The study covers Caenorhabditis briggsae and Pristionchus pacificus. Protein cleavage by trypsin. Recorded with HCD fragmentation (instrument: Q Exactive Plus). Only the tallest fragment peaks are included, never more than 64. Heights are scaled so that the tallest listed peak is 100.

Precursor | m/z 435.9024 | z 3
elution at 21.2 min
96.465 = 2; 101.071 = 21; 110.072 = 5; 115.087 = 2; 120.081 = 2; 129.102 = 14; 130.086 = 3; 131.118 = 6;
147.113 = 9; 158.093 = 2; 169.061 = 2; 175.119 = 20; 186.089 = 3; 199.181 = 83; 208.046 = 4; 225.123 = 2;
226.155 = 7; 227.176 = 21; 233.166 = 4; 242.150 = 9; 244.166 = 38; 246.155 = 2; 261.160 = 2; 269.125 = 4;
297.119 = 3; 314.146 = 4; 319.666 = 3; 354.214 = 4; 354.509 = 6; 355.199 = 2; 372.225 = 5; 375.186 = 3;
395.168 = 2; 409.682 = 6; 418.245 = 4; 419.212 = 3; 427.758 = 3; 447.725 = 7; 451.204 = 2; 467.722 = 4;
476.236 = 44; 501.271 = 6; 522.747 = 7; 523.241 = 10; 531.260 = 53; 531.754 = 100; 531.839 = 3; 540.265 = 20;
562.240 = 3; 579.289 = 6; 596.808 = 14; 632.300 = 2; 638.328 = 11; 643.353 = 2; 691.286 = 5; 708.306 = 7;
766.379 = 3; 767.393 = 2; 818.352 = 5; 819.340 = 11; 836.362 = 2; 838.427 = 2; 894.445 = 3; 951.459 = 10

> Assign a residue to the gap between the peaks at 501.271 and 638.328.
That is a gap of 137.057, so it matches histidine (H) (residue mass 137.059).

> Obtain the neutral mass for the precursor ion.
The neutral mass is 1304.685 Da, from (m/z − 1.00728) × 3.

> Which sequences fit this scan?
LLQGGAQHEQPK
How sure: 99%

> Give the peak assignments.
101.071 is Q immonium, 110.072 is H immonium, 129.102 is y1-H2O, 130.086 is y1-NH3, 147.113 is y1, 158.093 is internal QG-CO, 186.089 is internal QG, 199.181 is a2, 226.155 is y2-H2O, 227.176 is b2, 242.150 is internal LQ, 244.166 is y2, 314.146 is internal QGGA, 319.666 is y5(2+), 354.214 is y3-H2O, 355.199 is y3-NH3, 372.225 is y3, 375.186 is y6-NH3(2+), 395.168 is internal QHE, 419.212 is y7(2+), 447.725 is y8(2+), 467.722 is y9-NH3(2+), 476.236 is y9(2+), 501.271 is y4, 531.260 is y10-H2O(2+), 531.754 is y10-NH3(2+), 540.265 is y10(2+), 596.808 is y11(2+), 638.328 is y5, 766.379 is y6, 894.445 is y8, 951.459 is y9

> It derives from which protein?
Large ribosomal subunit protein eL38 (WBGene00090864, A0A2A6BWG3, Pristionchus pacificus), residues 1051 to 1062.

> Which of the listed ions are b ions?
b2.

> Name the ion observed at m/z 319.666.
Peak at m/z 319.666, assigned y5(2+): the last 5 residues (HEQPK), charge 2+.

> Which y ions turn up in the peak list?
y1, y2, y3, y4, y5, y6, y7, y8, y9, y10 and y11.